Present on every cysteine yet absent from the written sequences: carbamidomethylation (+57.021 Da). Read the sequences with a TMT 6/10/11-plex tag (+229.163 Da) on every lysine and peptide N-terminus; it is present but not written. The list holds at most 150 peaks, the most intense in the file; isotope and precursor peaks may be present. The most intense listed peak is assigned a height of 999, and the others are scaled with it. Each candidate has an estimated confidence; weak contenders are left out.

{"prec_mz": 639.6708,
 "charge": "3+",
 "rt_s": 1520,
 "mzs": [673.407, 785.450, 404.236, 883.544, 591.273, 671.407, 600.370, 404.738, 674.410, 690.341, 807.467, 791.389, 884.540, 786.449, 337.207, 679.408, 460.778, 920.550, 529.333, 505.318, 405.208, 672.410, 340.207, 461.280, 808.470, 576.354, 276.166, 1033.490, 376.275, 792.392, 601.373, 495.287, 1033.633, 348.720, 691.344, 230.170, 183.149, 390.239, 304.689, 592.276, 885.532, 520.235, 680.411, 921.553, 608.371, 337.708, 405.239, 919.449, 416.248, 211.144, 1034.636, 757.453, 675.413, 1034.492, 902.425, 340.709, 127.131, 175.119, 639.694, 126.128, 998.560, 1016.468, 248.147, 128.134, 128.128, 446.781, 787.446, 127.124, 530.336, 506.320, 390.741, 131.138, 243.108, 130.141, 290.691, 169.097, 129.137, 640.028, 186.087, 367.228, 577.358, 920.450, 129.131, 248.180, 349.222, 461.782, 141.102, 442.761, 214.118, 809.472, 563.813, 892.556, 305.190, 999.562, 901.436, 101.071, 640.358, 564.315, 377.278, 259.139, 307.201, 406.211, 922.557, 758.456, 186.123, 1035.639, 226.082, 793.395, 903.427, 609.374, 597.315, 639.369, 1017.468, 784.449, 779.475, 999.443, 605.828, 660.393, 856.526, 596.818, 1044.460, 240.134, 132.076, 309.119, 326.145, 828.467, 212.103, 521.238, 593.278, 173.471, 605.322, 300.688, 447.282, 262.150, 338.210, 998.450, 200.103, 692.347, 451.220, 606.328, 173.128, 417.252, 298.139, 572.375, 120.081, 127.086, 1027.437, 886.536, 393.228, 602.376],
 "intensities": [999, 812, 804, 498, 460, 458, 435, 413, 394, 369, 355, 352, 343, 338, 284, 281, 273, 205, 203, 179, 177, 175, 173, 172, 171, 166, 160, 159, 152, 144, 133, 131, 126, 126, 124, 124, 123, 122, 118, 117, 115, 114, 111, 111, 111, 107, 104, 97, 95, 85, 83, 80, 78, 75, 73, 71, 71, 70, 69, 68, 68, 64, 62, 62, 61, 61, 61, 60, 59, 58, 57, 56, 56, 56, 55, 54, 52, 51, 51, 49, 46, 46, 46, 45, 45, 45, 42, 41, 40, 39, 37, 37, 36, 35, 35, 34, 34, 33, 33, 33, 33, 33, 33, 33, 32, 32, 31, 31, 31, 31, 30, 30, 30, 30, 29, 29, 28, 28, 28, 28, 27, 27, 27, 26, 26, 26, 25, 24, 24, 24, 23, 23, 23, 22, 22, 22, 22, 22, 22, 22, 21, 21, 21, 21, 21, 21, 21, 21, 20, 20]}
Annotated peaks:
175.119 → y1
276.166 → y2
405.208 → y3
520.235 → y4
591.273 → y5
690.341 → y6
791.389 → y7
919.449 → y8
1033.490 → y9
416.248 → b1
529.333 → b2
600.370 → b3
671.407 → b4
785.450 → b5
998.560 → b7
259.139 → y2-NH3
901.436 → y8-H2O
902.425 → y8-NH3
451.220 → y8-H2O(2+)
1016.468 → y9-NH3
572.375 → a3
757.453 → a5
101.071 → imm. Q
230.170 → tag ion
126.128 → reporter ion
127.124 → reporter ion
127.131 → reporter ion
128.128 → reporter ion
128.134 → reporter ion
129.131 → reporter ion
129.137 → reporter ion
130.141 → reporter ion
131.138 → reporter ion
406.211 → y3 iso1
417.252 → b1 iso1
521.238 → y4 iso1
530.336 → b2 iso1
592.276 → y5 iso1
593.278 → y5 iso2
601.373 → b3 iso1
602.376 → b3 iso2
672.410 → b4 iso1
691.344 → y6 iso1
692.347 → y6 iso2
758.456 → a5 iso1
786.449 → b5 iso1
787.446 → b5 iso2
792.392 → y7 iso1
793.395 → y7 iso2
903.427 → y8-NH3 iso1
920.450 → y8 iso1
999.562 → b7 iso1
1017.468 → y9-NH3 iso1
1034.492 → y9 iso1
Rank 1: WLAANVNQTVADETR
Estimated confidence: very high, 99%
Precursor error: -2.6 ppm; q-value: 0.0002; Source protein: Triosephosphate isomerase (CTHT_0025650, G0S613); Position in protein: 193-207; Neutral mass: 1915.991 Da; Residues the ladder does not order: none
Probably co-isolated: HQLAQLLPLPAEK/3 at m/z 639.40, with y1 376.275, b2 495.287, y2 505.318, y3 576.354, b3 608.371, y4 673.407, b4 679.408, b5 807.467, y6 883.544, b6 920.550, b7 1033.633

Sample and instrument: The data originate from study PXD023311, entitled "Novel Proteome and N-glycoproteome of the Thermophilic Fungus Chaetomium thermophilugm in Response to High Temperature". The sample was taken from Thermochaetoides thermophila. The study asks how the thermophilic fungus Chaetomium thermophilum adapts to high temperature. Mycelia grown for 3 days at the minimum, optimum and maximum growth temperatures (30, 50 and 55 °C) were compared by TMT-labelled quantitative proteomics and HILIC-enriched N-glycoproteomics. Sample details: strain: CGMCC 3.17990; material: mycelium; medium: CCM medium; time: 3 days growth; temperature: 30, 50 and 55 °C mixed in one TMT set; fraction: 3. Proteins were proteolysed with trypsin. Setup: Q Exactive Plus, HCD.